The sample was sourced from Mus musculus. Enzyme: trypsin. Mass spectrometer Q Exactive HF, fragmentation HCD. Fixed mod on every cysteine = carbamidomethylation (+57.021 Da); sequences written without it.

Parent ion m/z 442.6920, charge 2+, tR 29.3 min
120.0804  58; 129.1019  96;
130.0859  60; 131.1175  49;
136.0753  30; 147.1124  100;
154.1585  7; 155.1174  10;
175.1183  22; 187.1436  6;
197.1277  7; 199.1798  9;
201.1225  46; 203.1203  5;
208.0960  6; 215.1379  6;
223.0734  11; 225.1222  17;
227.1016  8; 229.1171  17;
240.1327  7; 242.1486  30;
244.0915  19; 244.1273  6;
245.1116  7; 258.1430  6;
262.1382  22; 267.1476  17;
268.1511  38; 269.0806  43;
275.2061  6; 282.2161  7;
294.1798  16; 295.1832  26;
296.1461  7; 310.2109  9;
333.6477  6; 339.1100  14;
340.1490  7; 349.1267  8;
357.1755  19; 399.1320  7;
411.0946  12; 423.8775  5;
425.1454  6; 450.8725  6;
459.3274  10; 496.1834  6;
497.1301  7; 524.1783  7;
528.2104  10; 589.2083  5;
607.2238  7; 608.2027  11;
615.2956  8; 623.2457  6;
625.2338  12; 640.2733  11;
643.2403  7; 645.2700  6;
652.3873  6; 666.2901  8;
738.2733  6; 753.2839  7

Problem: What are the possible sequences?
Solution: AECYVDK
Confidence in the match: 85%

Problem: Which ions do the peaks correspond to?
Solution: y1-H2O 129.1019 | y1-NH3 130.0859 | Imm-Y 136.0753 | y1 147.1124 | y2-H2O 244.1273 | y2-NH3 245.1116 | y2 262.1382 | y5-H2O++ 333.6477 | a4 496.1834 | b4 524.1783 | b5 623.2457 | y5-H2O 666.2901 | b6 738.2733